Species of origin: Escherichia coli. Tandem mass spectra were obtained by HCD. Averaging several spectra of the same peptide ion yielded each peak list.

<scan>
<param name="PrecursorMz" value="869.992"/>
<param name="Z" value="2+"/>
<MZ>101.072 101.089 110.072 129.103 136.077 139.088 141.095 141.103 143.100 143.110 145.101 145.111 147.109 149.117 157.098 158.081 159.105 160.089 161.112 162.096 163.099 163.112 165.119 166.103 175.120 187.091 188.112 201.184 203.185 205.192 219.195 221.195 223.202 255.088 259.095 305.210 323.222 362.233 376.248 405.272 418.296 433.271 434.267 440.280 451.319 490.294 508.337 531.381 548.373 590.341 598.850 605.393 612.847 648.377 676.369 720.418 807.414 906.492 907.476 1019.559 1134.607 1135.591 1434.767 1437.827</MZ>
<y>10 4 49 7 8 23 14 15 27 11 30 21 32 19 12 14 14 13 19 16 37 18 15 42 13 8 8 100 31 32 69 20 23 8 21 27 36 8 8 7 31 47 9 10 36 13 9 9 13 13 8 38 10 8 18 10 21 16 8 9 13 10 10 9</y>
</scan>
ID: (itraq8)-QGWMVLN(deam)GPK(itraq8)
Reliability: 99%
Calculated monoisotopic mass: 1737.9697 Da | Bond coverage: 9 of 9 | Protein: Glutamate-pyruvate aminotransferase AlaA (alaA, P0A959) | Location: 249-258 | Order not shown by the fragments: none
Peak labels: imm(Q) = 101.072; cleaved tag = 305.210; a1 = 405.272; b1 = 433.271; b1 13C = 434.267; y1 = 451.319; b2 = 490.294; y2 = 548.373; y3 = 605.393; a3 = 648.377; b3 = 676.369; y4 = 720.418; b4 = 807.414; b5 = 906.492; b6 = 1019.559; b7 = 1134.607; b7 13C = 1135.591